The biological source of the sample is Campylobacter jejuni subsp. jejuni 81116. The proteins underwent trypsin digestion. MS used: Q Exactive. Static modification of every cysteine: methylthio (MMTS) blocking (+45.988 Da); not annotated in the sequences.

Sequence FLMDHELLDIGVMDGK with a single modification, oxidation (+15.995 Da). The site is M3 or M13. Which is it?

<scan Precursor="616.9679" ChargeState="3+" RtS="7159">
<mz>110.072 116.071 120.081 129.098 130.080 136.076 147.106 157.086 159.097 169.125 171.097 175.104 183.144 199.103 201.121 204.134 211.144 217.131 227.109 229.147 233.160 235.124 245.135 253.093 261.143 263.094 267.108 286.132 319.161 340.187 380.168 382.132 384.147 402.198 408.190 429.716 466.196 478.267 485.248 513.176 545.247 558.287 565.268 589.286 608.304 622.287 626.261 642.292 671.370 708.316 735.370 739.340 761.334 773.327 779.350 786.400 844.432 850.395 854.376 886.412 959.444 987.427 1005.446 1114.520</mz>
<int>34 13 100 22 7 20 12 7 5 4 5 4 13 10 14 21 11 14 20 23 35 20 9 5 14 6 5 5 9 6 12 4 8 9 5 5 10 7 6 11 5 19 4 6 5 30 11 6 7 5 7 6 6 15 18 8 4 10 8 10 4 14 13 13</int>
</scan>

M13, not M3, is consistent with y6 at 622.287, b6 at 773.327 and b9 at 1114.520. Localized to M13: FLMDHELLDIGVM(+15.99)DGK.

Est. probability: 0.99
Peaks accounted for:
110.07 immonium H
120.08 immonium F
204.13 y2
319.16 y3
402.20 y4-CH4SO
466.20 y4
513.18 MDHE internal
558.29 y6-CH4SO
565.27 y5
622.29 y6
671.37 y7-CH4SO
735.37 y7
773.33 b6
786.40 y8-CH4SO
850.40 y8
886.41 b7
1114.52 b9